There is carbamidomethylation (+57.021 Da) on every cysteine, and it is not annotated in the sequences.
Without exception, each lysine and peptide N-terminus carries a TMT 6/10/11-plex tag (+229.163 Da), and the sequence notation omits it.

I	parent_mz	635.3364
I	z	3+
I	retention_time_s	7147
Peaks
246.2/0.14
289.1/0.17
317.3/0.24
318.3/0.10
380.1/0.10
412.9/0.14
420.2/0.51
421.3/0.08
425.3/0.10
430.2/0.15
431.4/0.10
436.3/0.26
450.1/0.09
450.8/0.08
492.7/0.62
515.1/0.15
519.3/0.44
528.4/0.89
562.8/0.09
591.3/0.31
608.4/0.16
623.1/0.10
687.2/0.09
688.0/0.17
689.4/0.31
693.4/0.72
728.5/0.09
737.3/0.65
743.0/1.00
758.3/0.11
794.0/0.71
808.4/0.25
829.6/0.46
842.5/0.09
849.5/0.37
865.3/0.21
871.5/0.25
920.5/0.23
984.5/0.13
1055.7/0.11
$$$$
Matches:
1) QAEEALLACGLVMNR, firm, 99%
Chemical formula: C77[13C]4H139N22[15N]O25S2; Theoretical neutral mass: 1902.9858 Da; Precursor error: +0.8 ppm; Intensity explained: 61%; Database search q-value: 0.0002; Protein match: Serine hydroxymethyltransferase (PAPYR_5925, A0ABQ8UKY6); Residues: 410-424; Taxon: Paratrimastix pyriformis; Neutral mass: 1902.987 Da
Ion assignments: 289.1 y2; 420.2 y3; 421.3 y3 13C; 425.3 y7²⁺; 436.3 b6²⁺; 492.7 b7²⁺; 519.3 y4; 528.4 b8²⁺; 608.4 b9²⁺; 689.4 y6; 693.4 b11²⁺; 743.0 b12²⁺; 758.3 b5; 808.4 b13²⁺; 849.5 y7; 871.5 b6; 920.5 y8; 984.5 b7; 1055.7 b8

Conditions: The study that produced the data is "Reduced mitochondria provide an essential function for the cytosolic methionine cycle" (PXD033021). Organism(s): Paratrimastix pyriformis. The sample: material: cells; tmt channels: differential centrifugation subcellular fractions (LOPIT). Proteins were proteolysed with trypsin. Run on Orbitrap Fusion, fragmented with CID. Fragments were measured at unit resolution, so match them within 0.5 m/z.